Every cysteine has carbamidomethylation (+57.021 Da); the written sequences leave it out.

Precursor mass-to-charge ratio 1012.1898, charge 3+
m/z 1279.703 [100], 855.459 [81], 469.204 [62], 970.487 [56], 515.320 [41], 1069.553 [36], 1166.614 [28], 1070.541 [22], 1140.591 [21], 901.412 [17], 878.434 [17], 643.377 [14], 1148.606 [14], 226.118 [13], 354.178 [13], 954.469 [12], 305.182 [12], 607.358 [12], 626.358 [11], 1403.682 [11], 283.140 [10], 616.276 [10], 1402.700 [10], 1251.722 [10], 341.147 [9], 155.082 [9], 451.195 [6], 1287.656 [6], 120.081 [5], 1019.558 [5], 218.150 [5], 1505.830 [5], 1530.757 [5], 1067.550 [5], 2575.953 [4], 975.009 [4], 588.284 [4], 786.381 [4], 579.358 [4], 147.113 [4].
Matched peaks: imm(F) at 120.081, y_1 at 147.113, PG internal at 155.082, y_2 at 218.150, QP internal at 226.118, PGAG internal at 283.140, y_3 at 305.182, PDQ internal at 341.147, PGAGA internal at 354.178, PGAGAD internal at 469.204, y_5 at 515.320, a_6 at 579.358, b_6 at 607.358, y_6-NH3 at 626.358, y_6 at 643.377, y_8 at 855.459, y_18(2+) at 878.434, y_9 at 970.487, b_10 at 1019.558, y_10 at 1069.553, y_11 at 1140.591, b_11-H2O at 1148.606, b_11 at 1166.614, b_12 at 1279.703, y_12 at 1287.656, y_13 at 1402.700, y_15 at 1530.757
Rank 1: VLIGSHPDLSFLPGAGADFAVDPDQPLSAK (0.99)
Modifications: none
Calculated mass: 3033.5448 Da
Share of listed intensity explained: 84%
Species: Homo sapiens

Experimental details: Organism of origin: Homo sapiens. The experiment used HCD for fragmentation.